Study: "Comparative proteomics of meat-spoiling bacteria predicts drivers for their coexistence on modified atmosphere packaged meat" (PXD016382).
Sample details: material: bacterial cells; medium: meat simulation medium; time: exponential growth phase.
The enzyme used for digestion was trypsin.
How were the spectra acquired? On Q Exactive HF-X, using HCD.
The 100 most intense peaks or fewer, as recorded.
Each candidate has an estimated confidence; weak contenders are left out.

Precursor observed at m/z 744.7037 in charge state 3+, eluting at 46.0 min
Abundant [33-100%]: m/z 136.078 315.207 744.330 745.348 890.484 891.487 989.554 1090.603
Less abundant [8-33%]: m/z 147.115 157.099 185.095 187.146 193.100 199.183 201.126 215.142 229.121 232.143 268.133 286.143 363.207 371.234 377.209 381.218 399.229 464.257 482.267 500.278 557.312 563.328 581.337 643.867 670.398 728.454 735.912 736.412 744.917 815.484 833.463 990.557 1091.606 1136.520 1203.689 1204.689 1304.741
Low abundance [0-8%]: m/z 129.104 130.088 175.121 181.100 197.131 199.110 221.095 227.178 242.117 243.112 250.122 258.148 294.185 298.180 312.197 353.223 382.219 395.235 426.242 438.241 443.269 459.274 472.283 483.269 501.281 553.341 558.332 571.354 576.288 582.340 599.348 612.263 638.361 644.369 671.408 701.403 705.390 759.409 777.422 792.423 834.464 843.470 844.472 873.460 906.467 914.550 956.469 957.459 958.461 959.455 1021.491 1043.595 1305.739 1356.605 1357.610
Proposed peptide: LIGTTAGYVGYDDNSNTLTEK [good]
PTMs: none; Mass error: +13.4 ppm; Cleavages seen: 10 of 20; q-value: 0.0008; Order not shown by the fragments: G3-Y8, G10-Y11, N16-L18, T19-E20
Peak labels: y1-H2O (129.10), y1-NH3 (130.09), immonium Y (136.08), y1 (147.12), a2 (199.18), b2 (227.18), y2-H2O (258.15), y3 (377.21), y4-H2O (472.28), y6 (705.39), b8-H2O (759.41), b8 (777.42), y7 (792.42), y8 (906.47), y9 (1021.49), y10 (1136.52), y12 (1356.61), y12+i (1357.61)
Probable second peptide in the scan: SPTLTVGYLNQPAK (2+, m/z 744.92): b2 (185.10), b3 (286.14), y3 (315.21), b4 (399.23), y4 (443.27), b5 (500.28), y5 (557.31), b6 (599.35), y6 (670.40), y7 (833.46), y8 (890.48), y9 (989.55), y10 (1090.60), y11 (1203.69), y12 (1304.74)